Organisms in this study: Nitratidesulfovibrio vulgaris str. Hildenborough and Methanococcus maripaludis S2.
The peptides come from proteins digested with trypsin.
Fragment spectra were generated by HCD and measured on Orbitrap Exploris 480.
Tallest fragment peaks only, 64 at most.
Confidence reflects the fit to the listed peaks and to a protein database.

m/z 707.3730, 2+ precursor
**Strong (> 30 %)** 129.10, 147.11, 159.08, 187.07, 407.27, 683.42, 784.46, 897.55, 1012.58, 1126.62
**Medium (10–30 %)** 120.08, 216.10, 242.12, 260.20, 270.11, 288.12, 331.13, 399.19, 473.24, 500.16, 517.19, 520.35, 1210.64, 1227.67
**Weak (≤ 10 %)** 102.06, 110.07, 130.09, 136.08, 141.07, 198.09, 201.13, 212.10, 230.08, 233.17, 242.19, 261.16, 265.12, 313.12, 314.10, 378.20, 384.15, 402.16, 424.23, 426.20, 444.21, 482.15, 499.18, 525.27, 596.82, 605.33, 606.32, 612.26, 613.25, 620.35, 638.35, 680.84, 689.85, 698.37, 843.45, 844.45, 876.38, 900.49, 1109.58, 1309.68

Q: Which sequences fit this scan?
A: DATNDLTYLFLK
ID confidence: 99%
Runners-up: none

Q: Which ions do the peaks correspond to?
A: imm F = 120.08; y1-H2O+ = 129.10; y1-NH3+ = 130.09; imm Y = 136.08; y1+ = 147.11; a2+ = 159.08; b2+ = 187.07; int. TN-H2O = 198.09; int. TN = 216.10; int. ND = 230.08; int. LF-CO = 233.17; y2-H2O+ = 242.19; y2+ = 260.20; int. LF = 261.16; int. TY = 265.12; b3-H2O+ = 270.11; b3+ = 288.12; int. TND-H2O = 313.12; int. TND = 331.13; int. LTY = 378.20; b4-H2O+ = 384.15; b4+ = 402.16; y3+ = 407.27; int. YLF = 424.23; int. TNDL = 444.21; b5-H2O+ = 499.18; b5-NH3+ = 500.16; b5+ = 517.19; y4+ = 520.35; int. TYLF = 525.27; y10-H2O++ = 605.33; b6-H2O+ = 612.26; b6-NH3+ = 613.25; y5+ = 683.42; precursor-H2O++ = 698.37; y6+ = 784.46; b8-H2O+ = 876.38; y7+ = 897.55; y8+ = 1012.58; y9-NH3+ = 1109.58; y9+ = 1126.62; y10-NH3+ = 1210.64; y10+ = 1227.67

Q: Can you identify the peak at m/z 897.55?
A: mz=897.55; ion=y7+; description=the last 7 residues (LTYLFLK), charge 1+

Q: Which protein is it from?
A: Isethionate sulfite-lyase (iseG, Q727N1, Nitratidesulfovibrio vulgaris), residues 386 to 397.

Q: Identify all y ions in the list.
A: y1, y2, y3, y4, y5, y6, y7, y8, y9 and y10.